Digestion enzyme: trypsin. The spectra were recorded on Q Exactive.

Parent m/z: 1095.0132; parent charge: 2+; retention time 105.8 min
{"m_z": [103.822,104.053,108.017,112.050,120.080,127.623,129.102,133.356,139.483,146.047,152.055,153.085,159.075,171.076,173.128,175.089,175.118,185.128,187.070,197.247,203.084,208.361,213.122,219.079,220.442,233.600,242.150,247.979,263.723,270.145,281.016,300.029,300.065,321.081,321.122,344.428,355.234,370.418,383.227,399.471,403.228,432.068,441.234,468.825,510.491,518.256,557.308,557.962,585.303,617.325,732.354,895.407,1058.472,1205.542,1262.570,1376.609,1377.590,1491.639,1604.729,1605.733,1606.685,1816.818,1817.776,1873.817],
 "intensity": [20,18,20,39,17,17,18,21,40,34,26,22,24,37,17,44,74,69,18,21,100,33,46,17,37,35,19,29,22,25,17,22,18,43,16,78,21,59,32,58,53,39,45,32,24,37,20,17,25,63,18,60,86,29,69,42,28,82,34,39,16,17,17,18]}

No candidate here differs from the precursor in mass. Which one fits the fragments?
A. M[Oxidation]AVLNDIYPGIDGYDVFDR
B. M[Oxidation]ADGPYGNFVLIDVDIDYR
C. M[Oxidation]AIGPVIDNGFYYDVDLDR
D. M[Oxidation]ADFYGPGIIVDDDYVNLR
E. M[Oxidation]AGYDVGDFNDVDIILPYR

C = M[Oxidation]AIGPVIDNGFYYDVDLDR. Matching the b and y ions to the spectrum gives 2 for A, 3 for B, 14 for C, 2 for D and 2 for E.

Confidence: 98%
Peak assignments:
* 104.053 = Imm-M
* 120.080 = Imm-F
* 175.118 = y1
* 219.079 = b2
* 242.150 = AIG internal
* 403.228 = y3
* 518.256 = y4
* 557.308 = a6
* 585.303 = b6
* 617.325 = y5
* 732.354 = y6
* 895.407 = y7
* 1058.472 = y8
* 1205.542 = y9
* 1262.570 = y10
* 1376.609 = y11
* 1491.639 = y12
* 1604.729 = y13
* 1605.733 = y13 isotope